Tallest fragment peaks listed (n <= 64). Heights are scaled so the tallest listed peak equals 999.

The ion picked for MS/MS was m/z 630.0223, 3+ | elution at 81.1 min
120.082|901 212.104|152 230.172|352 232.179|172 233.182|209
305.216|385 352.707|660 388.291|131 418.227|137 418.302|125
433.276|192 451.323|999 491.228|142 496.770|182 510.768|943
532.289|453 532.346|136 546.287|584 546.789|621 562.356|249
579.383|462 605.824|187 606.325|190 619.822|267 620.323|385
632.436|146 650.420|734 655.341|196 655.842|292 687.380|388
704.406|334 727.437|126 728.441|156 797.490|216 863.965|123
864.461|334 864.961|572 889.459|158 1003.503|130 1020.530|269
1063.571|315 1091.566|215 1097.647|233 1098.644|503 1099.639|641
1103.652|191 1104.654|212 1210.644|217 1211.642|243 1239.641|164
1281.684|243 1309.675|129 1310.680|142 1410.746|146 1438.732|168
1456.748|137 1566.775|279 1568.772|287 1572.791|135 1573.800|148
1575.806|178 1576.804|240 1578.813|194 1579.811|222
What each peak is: 451.32 [y1+ +K[TMTpro]] | 579.38 [y2+ +Q] | 650.42 [y3+ +A] | 797.49 [y4+ +F] | 704.41 [b3+ +[TMTpro]-RQD] | 352.71 [b3++] | 418.23 [b4++ +M] | 1020.53 [b6+ +AN] | 510.77 [b6++] | 1091.57 [b7+ +A] | 546.29 [b7++] | 619.82 [b8++ +F] | 1309.68 [b9+ +A] | 655.34 [b9++] | 562.36 [y2-NH3+] | 687.38 [b3-NH3+] | 889.46 [b5-NH3+] | 1003.50 [b6-NH3+] | 1063.57 [a7+] | 1281.68 [a9+] | 120.08 [imm. F] | 305.22 [tag ion] | 546.79 [b7++ iso1] | 620.32 [b8++ iso1] | 655.84 [b9++ iso1] | 1310.68 [b9+ iso1]
Call: [TMTpro]-RQDMANAFAQK[TMTpro]
Confidence: 99%
PTMs: a TMTpro tag on the N-terminus and a TMTpro tag on K11
Theoretical neutral mass: 1887.0282 Da
Cleavages seen: 7 of 10
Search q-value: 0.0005
Neutral mass: 1887.045 Da
Order taken from the database: R1-D3, A5-N6

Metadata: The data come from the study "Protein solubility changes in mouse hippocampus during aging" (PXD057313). The sample was taken from Mus musculus. Conditions of this sample: run type: fraction series; material: hippocampus; fraction: 6. The sample was digested using trypsin. Fragmentation was carried out by HCD, with Orbitrap Exploris 480 as the instrument.